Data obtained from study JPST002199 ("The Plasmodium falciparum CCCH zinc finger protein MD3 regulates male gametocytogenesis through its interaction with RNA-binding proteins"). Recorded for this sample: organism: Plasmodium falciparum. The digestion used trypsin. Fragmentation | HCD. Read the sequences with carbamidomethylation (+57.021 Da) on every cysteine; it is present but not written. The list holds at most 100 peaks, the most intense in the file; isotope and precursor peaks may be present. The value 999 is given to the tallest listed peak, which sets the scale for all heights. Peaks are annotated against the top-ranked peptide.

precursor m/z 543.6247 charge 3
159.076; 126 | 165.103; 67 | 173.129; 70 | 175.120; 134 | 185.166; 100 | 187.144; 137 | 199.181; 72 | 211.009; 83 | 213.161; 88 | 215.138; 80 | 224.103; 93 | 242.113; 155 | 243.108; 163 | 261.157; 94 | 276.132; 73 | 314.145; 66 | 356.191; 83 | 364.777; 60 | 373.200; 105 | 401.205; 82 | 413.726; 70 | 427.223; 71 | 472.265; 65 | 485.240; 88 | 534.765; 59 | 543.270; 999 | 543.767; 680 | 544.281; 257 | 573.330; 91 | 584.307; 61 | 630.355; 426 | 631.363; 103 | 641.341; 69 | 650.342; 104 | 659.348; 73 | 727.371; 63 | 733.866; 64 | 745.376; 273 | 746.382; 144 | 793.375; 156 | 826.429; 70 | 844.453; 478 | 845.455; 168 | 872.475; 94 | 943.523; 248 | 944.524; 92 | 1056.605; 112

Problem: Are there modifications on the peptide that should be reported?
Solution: Nope.

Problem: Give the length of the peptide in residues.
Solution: Residue count: 17.

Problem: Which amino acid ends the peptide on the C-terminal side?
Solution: The residue is lysine (K).

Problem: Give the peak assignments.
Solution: 261.157 y3, 573.330 y6, 630.355 y7, 745.376 y8, 373.200 y8 2+, 844.453 y9, 943.523 y10, 472.265 y10 2+, 1056.605 y11, 159.076 b2, 727.371 y8-H2O, 826.429 y9-H2O, 413.726 y9-H2O 2+, 641.341 y13-NH3 2+, 242.113 b3-H2O, 185.166 internal LV-CO, 213.161 internal LV, 243.108 internal NQ, 314.145 internal ANQ, 356.191 internal NQL, 631.363 y7 isotope, 746.382 y8 isotope, 845.455 y9 isotope, 944.524 y10 isotope

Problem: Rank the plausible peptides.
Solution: ASTANQLVVDGPSKGGK
Estimated confidence: 0.99
Alternatives: n/a

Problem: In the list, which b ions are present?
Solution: b2.